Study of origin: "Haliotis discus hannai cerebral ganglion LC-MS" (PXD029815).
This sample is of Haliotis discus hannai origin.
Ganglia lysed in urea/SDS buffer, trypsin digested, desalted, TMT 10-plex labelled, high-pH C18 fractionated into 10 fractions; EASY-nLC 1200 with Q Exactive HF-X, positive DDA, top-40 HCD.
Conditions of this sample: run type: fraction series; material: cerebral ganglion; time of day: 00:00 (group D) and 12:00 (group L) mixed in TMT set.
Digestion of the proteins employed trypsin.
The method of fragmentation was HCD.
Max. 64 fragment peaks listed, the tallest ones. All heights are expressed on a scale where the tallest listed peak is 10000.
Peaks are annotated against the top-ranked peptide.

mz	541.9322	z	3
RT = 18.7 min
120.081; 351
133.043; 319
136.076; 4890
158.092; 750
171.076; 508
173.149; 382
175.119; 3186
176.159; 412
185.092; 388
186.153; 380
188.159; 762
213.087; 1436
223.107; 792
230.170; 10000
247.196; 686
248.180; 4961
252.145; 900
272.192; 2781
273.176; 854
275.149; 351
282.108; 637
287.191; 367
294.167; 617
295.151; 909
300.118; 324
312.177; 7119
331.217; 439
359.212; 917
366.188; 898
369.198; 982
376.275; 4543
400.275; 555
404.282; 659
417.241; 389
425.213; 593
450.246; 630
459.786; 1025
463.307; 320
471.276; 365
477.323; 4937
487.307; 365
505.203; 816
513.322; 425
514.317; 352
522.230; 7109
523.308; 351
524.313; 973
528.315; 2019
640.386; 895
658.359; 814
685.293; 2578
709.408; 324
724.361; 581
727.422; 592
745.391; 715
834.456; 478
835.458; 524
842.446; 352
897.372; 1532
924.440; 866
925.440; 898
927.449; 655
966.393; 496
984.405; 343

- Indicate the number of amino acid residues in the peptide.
  Residues: 11.

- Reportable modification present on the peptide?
  Yes. On the peptide: a TMT 6/10/11-plex tag on K11.

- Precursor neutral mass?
  Taking the proton mass 1.00728 off the m/z and then multiplying by 3 gives 1622.775 Da.

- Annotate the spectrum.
  376.275 y1 +K[TMT6plex]; 477.323 y2 +T; 640.386 y3 +Y; 727.422 y4 +S; 842.446 y5 +D; 522.230 b4; 685.293 b5 +Y; 897.372 b7 +PD; 984.405 b8 +S; 709.408 y4-H2O; 505.203 b4-NH3; 966.393 b8-H2O; 282.108 int(PDS-H2O); 300.118 int(PDS); 136.076 imm Y; 230.170 tag ion

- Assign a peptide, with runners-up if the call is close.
  RYSDYPDSYTK[TMT6plex]
Probability correct: 0.99

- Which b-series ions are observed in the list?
  b4, b5, b7 and b8.